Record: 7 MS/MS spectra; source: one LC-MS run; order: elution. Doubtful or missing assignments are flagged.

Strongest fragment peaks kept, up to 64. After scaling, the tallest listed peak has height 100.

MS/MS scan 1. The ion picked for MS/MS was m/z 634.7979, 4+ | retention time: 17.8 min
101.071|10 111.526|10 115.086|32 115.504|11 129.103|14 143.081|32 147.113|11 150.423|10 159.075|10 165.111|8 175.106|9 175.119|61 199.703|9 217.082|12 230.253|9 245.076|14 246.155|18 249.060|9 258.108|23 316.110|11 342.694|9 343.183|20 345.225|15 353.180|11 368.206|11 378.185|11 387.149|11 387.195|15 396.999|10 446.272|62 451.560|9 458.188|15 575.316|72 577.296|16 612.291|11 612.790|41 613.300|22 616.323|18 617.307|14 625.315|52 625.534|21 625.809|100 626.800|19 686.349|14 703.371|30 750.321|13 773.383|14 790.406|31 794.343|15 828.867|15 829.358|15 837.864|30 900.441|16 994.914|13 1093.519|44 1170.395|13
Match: AADEAGQKDK(gg)DGDTASASQETVAR picked at isotope +1
Est. probability: 0.55
Other contenders: AADEAGQK(gg)DKDGDTASASQETVAR picked at isotope +1 [0.45]
The fragments leave the site open.
Observed mass: 2535.162 Da (M+1 peak)
Fragment ions for the first candidate:
101.071|10(Q immonium) 111.526|10(?) 115.086|32(a2) 115.504|11(?) 129.103|14(?) 143.081|32(b2) 147.113|11(?) 150.423|10(?) 159.075|10(internal-AS) 165.111|8(?) 175.106|9(?) 175.119|61(y1) 199.703|9(?) 217.082|12(internal-DT) 230.253|9(?) 245.076|14(internal-DE) 246.155|18(y2) 249.060|9(?) 258.108|23(b3) 316.110|11(?) 342.694|9(?) 343.183|20(y6-H2O²⁺) 345.225|15(y3) 353.180|11(?) 368.206|11(?) 378.185|11(?) 387.149|11(b4) 387.195|15(y7-NH3²⁺) 396.999|10(?) 446.272|62(y4) 451.560|9(?) 458.188|15(b5) 575.316|72(y5) 577.296|16(?) 612.291|11(?) 612.790|41(?) 613.300|22(?) 616.323|18(?) 617.307|14(?) 625.315|52(?) 625.534|21(?) 625.809|100(?) 626.800|19(?) 686.349|14(y6-NH3) 703.371|30(y6) 750.321|13(b14-NH3²⁺) 773.383|14(y7-NH3) 790.406|31(y7) 794.343|15(b15²⁺) 828.867|15(b16-H2O²⁺) 829.358|15(b16-NH3²⁺) 837.864|30(b16²⁺) 900.441|16(?) 994.914|13(?) 1093.519|44(?) 1170.395|13(?)

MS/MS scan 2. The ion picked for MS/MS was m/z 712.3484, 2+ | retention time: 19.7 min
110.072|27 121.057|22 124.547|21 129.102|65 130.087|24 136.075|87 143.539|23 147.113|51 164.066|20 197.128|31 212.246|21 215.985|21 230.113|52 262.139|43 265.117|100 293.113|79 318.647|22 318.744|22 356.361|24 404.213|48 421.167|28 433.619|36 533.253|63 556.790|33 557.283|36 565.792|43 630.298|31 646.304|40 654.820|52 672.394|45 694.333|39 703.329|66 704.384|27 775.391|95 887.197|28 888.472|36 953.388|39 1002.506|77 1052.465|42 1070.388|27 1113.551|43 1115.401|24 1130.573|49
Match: YEQNLK(gg)EAADK picked at isotope +1
Est. probability: 0.99
Other contenders: nothing close
Formula: C60H95N17O23
Intensity explained: 59%
Backbone bonds with an ion: 8 of 10
Source protein: Polyadenylate-binding protein 2 (PAB2, P42731)
Residues: 304-314
Species: Arabidopsis thaliana
Observed mass: 1422.682 Da (M+1 peak)
Fragment ions:
110.072|27(?) 121.057|22(?) 124.547|21(?) 129.102|65(y1-H2O) 130.087|24(y1-NH3) 136.075|87(Y immonium) 143.539|23(?) 147.113|51(y1) 164.066|20(?) 197.128|31(?) 212.246|21(?) 215.985|21(?) 230.113|52(?) 262.139|43(y2) 265.117|100(a2) 293.113|79(b2) 318.647|22(?) 318.744|22(?) 356.361|24(?) 404.213|48(y4) 421.167|28(b3) 433.619|36(?) 533.253|63(y5) 556.790|33(y9-H2O²⁺) 557.283|36(y9-NH3²⁺) 565.792|43(y9²⁺) 630.298|31(?) 646.304|40(?) 654.820|52(?) 672.394|45(?) 694.333|39(?) 703.329|66(parent-NH3²⁺) 704.384|27(?) 775.391|95(y6) 887.197|28(?) 888.472|36(y7) 953.388|39(?) 1002.506|77(y8) 1052.465|42(?) 1070.388|27(?) 1113.551|43(y9-NH3) 1115.401|24(?) 1130.573|49(y9)

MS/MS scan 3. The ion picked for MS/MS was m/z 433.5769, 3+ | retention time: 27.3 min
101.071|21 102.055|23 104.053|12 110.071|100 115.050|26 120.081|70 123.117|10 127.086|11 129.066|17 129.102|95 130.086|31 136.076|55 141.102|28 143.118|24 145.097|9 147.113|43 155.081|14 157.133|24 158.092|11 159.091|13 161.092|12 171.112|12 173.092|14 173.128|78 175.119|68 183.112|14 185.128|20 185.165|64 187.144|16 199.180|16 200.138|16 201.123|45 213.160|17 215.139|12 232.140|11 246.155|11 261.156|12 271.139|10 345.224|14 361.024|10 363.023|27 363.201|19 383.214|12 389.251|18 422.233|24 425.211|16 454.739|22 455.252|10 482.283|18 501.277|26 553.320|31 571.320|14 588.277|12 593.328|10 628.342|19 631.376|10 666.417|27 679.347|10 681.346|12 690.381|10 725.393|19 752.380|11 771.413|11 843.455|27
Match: LVGANPDEIK(gg)K picked at isotope +1
Est. probability: 0.85
Other contenders: nothing close
Formula: C56H96N16O19
Intensity explained: 23%
Backbone bonds with an ion: 5 of 10
Source protein: Thioredoxin-like protein CXXS1 (CXXS1, Q8LDI5)
Residues: 93-103
Species: Arabidopsis thaliana
Observed mass: 1297.709 Da (M+1 peak)
Fragment ions:
101.071|21(?) 102.055|23(E immonium) 104.053|12(?) 110.071|100(?) 115.050|26(?) 120.081|70(?) 123.117|10(?) 127.086|11(?) 129.066|17(?) 129.102|95(y1-H2O) 130.086|31(y1-NH3) 136.076|55(?) 141.102|28(?) 143.118|24(?) 145.097|9(?) 147.113|43(y1) 155.081|14(?) 157.133|24(?) 158.092|11(?) 159.091|13(?) 161.092|12(?) 171.112|12(?) 173.092|14(?) 173.128|78(?) 175.119|68(?) 183.112|14(?) 185.128|20(?) 185.165|64(a2) 187.144|16(?) 199.180|16(?) 200.138|16(?) 201.123|45(?) 213.160|17(b2) 215.139|12(?) 232.140|11(?) 246.155|11(?) 261.156|12(?) 271.139|10(?) 345.224|14(?) 361.024|10(?) 363.023|27(?) 363.201|19(?) 383.214|12(?) 389.251|18(y2) 422.233|24(y6²⁺) 425.211|16(?) 454.739|22(?) 455.252|10(?) 482.283|18(?) 501.277|26(?) 553.320|31(?) 571.320|14(?) 588.277|12(?) 593.328|10(?) 628.342|19(?) 631.376|10(y4) 666.417|27(?) 679.347|10(?) 681.346|12(?) 690.381|10(?) 725.393|19(?) 752.380|11(?) 771.413|11(?) 843.455|27(y6)

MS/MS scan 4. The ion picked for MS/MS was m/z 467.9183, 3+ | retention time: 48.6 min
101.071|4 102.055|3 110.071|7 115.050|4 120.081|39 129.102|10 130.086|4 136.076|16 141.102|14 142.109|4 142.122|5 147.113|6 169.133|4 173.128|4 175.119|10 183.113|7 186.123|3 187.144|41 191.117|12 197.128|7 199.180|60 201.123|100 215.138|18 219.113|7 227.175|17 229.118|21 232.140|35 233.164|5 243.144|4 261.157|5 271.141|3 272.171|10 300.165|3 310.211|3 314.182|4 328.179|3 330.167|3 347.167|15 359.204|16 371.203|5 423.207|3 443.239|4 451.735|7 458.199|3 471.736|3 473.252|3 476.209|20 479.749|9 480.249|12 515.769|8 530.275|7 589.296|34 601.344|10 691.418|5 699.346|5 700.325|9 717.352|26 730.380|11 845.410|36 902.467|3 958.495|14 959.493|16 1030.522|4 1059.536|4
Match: DLLTLDEK(gg)SPR picked at isotope +1
Est. probability: 0.99
Other contenders: nothing close
Formula: C59H101N17O22
Intensity explained: 36%
Backbone bonds with an ion: 9 of 10
Observed mass: 1400.733 Da (M+1 peak)
Fragment ions:
101.071|4(?) 102.055|3(E immonium) 110.071|7(?) 115.050|4(?) 120.081|39(?) 129.102|10(?) 130.086|4(?) 136.076|16(?) 141.102|14(?) 142.109|4(?) 142.122|5(?) 147.113|6(?) 169.133|4(?) 173.128|4(?) 175.119|10(y1) 183.113|7(?) 186.123|3(?) 187.144|41(?) 191.117|12(?) 197.128|7(?) 199.180|60(?) 201.123|100(a2) 215.138|18(?) 219.113|7(?) 227.175|17(?) 229.118|21(b2) 232.140|35(?) 233.164|5(?) 243.144|4(?) 261.157|5(?) 271.141|3(?) 272.171|10(y2) 300.165|3(?) 310.211|3(?) 314.182|4(?) 328.179|3(?) 330.167|3(internal-TLD) 347.167|15(?) 359.204|16(y3) 371.203|5(?) 423.207|3(y6²⁺) 443.239|4(?) 451.735|7(?) 458.199|3(?) 471.736|3(?) 473.252|3(?) 476.209|20(?) 479.749|9(y7²⁺) 480.249|12(y7²⁺ M+1) 515.769|8(?) 530.275|7(y8²⁺) 589.296|34(?) 601.344|10(y4) 691.418|5(?) 699.346|5(?) 700.325|9(?) 717.352|26(?) 730.380|11(y5) 845.410|36(y6) 902.467|3(?) 958.495|14(y7) 959.493|16(y7 M+1) 1030.522|4(?) 1059.536|4(y8)

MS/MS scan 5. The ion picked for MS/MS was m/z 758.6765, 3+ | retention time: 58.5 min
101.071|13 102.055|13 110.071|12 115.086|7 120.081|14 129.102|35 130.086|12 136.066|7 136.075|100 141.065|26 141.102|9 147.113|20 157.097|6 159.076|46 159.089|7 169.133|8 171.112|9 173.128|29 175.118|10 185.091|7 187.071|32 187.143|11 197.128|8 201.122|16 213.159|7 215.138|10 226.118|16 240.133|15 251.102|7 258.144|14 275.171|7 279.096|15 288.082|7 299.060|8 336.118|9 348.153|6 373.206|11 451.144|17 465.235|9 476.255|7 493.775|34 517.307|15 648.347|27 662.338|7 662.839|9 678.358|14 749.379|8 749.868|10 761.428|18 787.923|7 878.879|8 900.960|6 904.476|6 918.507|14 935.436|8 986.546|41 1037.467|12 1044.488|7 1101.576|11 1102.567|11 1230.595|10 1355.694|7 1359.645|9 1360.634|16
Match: GEYDGDYIEEDPQIMK(gg)QK picked at isotope +2
Est. probability: 0.99
Other contenders: nothing close
Formula: C97H146N24O37S
Intensity explained: 56%
Backbone bonds with an ion: 10 of 17
Observed mass: 2273.008 Da (M+2 peak)
Fragment ions:
101.071|13(Q immonium) 102.055|13(E immonium) 110.071|12(?) 115.086|7(?) 120.081|14(?) 129.102|35(y1-H2O) 130.086|12(y1-NH3) 136.066|7(?) 136.075|100(Y immonium) 141.065|26(?) 141.102|9(?) 147.113|20(y1) 157.097|6(?) 159.076|46(a2) 159.089|7(?) 169.133|8(?) 171.112|9(?) 173.128|29(?) 175.118|10(?) 185.091|7(?) 187.071|32(b2) 187.143|11(?) 197.128|8(?) 201.122|16(?) 213.159|7(?) 215.138|10(?) 226.118|16(internal-PQ) 240.133|15(?) 251.102|7(internal-YD-CO) 258.144|14(y2-NH3) 275.171|7(y2) 279.096|15(internal-YD) 288.082|7(internal-DGD) 299.060|8(?) 336.118|9(internal-YDG) 348.153|6(?) 373.206|11(?) 451.144|17(internal-YDGD) 465.235|9(?) 476.255|7(?) 493.775|34(y7²⁺) 517.307|15(y3) 648.347|27(y4) 662.338|7(?) 662.839|9(?) 678.358|14(?) 749.379|8(?) 749.868|10(?) 761.428|18(y5) 787.923|7(?) 878.879|8(?) 900.960|6(?) 904.476|6(?) 918.507|14(?) 935.436|8(?) 986.546|41(y7) 1037.467|12(?) 1044.488|7(?) 1101.576|11(y8) 1102.567|11(?) 1230.595|10(y9) 1355.694|7(?) 1359.645|9(y10) 1360.634|16(?)

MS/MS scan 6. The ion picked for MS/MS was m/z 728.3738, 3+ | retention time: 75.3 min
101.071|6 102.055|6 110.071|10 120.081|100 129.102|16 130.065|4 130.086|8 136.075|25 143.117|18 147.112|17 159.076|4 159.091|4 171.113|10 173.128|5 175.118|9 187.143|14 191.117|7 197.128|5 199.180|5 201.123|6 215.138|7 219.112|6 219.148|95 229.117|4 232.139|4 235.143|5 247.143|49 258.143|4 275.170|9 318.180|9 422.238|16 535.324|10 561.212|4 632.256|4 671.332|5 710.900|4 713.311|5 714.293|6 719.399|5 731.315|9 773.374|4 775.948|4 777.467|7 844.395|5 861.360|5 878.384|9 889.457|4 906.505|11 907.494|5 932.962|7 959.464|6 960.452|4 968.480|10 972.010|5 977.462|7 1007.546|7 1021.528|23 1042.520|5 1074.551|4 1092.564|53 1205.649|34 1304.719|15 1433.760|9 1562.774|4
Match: VFASNTEEVIADEK(gg)LFQK picked at isotope +1
Est. probability: 0.99
Other contenders: nothing close
Formula: C97H152N24O33
Intensity explained: 73%
Backbone bonds with an ion: 14 of 17
Observed mass: 2182.100 Da (M+1 peak)
Fragment ions:
101.071|6(Q immonium) 102.055|6(E immonium) 110.071|10(?) 120.081|100(F immonium) 129.102|16(y1-H2O) 130.065|4(?) 130.086|8(y1-NH3) 136.075|25(?) 143.117|18(?) 147.112|17(y1) 159.076|4(internal-AS) 159.091|4(?) 171.113|10(?) 173.128|5(?) 175.118|9(?) 187.143|14(?) 191.117|7(internal-FA-CO) 197.128|5(?) 199.180|5(?) 201.123|6(internal-EV-CO) 215.138|7(?) 219.112|6(internal-FA) 219.148|95(a2) 229.117|4(internal-EV) 232.139|4(?) 235.143|5(?) 247.143|49(b2) 258.143|4(y2-NH3) 275.170|9(y2) 318.180|9(b3) 422.238|16(y3) 535.324|10(y4) 561.212|4(?) 632.256|4(?) 671.332|5(?) 710.900|4(?) 713.311|5(?) 714.293|6(?) 719.399|5(?) 731.315|9(?) 773.374|4(?) 775.948|4(?) 777.467|7(y5) 844.395|5(?) 861.360|5(b8-NH3) 878.384|9(b8) 889.457|4(y14²⁺) 906.505|11(y6) 907.494|5(?) 932.962|7(y15²⁺) 959.464|6(?) 960.452|4(?) 968.480|10(y16²⁺) 972.010|5(?) 977.462|7(b9) 1007.546|7(?) 1021.528|23(y7) 1042.520|5(?) 1074.551|4(y8-H2O) 1092.564|53(y8) 1205.649|34(y9) 1304.719|15(y10) 1433.760|9(y11) 1562.774|4(?)

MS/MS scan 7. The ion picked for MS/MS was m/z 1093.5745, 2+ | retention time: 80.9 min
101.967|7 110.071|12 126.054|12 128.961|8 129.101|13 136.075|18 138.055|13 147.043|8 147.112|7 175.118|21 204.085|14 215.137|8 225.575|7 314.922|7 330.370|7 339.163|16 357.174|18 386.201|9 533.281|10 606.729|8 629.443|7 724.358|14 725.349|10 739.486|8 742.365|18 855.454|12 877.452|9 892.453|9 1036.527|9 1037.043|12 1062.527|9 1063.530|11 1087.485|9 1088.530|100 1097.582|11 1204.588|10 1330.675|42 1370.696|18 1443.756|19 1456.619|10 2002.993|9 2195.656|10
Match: ELNLSNAIK(gg)PDLTEWTAR picked at isotope +1
Est. probability: 0.90
Other contenders: nothing close
Formula: C95H153N27O32
Intensity explained: 52%
Backbone bonds with an ion: 6 of 17
Observed mass: 2185.134 Da (M+1 peak)
Fragment ions:
101.967|7(?) 110.071|12(?) 126.054|12(?) 128.961|8(?) 129.101|13(?) 136.075|18(?) 138.055|13(?) 147.043|8(?) 147.112|7(?) 175.118|21(y1) 204.085|14(?) 215.137|8(a2) 225.575|7(?) 314.922|7(?) 330.370|7(?) 339.163|16(b3-H2O) 357.174|18(b3) 386.201|9(internal-LSNA) 533.281|10(y4) 606.729|8(?) 629.443|7(?) 724.358|14(b7-H2O) 725.349|10(b7-NH3) 739.486|8(?) 742.365|18(b7) 855.454|12(b8) 877.452|9(?) 892.453|9(?) 1036.527|9(?) 1037.043|12(?) 1062.527|9(?) 1063.530|11(?) 1087.485|9(?) 1088.530|100(y9) 1097.582|11(b9) 1204.588|10(?) 1330.675|42(y10) 1370.696|18(?) 1443.756|19(y11) 1456.619|10(?) 2002.993|9(?) 2195.656|10(?)

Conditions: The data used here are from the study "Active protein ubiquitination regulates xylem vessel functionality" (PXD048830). Source organism: Arabidopsis thaliana. Sample details: material: seedling; treatment: dexamethasone (DEX); dose: 10 uM; time: 6 h; medium: Murashige and Skoog medium; extract: ubiquitin remnant (K-ε-GG) peptide immunoprecipitation. Protein digestion was performed with trypsin. Instrument: Q Exactive Plus (fragmentation by HCD).